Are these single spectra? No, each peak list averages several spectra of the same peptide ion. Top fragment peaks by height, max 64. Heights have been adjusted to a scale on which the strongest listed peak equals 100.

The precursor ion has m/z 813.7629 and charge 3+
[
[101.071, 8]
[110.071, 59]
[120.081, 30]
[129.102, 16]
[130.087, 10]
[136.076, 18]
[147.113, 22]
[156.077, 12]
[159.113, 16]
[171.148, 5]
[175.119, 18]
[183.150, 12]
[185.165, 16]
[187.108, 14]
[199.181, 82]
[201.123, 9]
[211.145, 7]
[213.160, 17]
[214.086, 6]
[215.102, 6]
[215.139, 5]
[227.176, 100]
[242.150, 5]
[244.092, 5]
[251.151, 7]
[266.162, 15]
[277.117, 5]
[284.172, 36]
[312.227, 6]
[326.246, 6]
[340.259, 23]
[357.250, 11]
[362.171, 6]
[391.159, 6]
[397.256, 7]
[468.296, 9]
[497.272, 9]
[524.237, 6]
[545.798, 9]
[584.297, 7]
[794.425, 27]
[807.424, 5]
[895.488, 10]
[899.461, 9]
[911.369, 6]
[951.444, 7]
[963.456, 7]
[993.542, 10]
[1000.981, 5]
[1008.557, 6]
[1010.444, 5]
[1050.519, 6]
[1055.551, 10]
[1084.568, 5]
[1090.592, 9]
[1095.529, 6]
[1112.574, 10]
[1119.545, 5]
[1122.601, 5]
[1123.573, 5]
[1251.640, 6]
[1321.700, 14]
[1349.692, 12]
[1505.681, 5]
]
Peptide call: LLIVVTSTQGEGEPPEEAVALHK with a sodium ion in place of a proton (+21.982 Da); the site is not settled
Estimated confidence: highly likely
Could also be: none close
Protein match: Sulfite reductase [NADPH] flavoprotein alpha-component (cysJ, P38038)
Peak annotations:
101.07 imm Q
110.07 imm H
129.10 y1-H2O
130.09 y1-NH3
147.11 y1
185.17 int IV-CO
199.18 a2
201.12 int VT
213.16 int IV
227.18 b2
242.15 int AVA
251.15 int LH
266.16 y2-H2O
284.17 y2
312.23 int IVV
326.25 int LIV
340.26 b3
397.26 y3
468.30 y4
497.27 y9^2+
524.24 int PPEEA
545.80 y10^2+
951.44 y18^2+
993.54 y9
1000.98 y19^2+
1050.52 y20^2+
1090.59 y10
1321.70 a13
1349.69 b13

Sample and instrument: Species sampled: Escherichia coli. These are HCD spectra.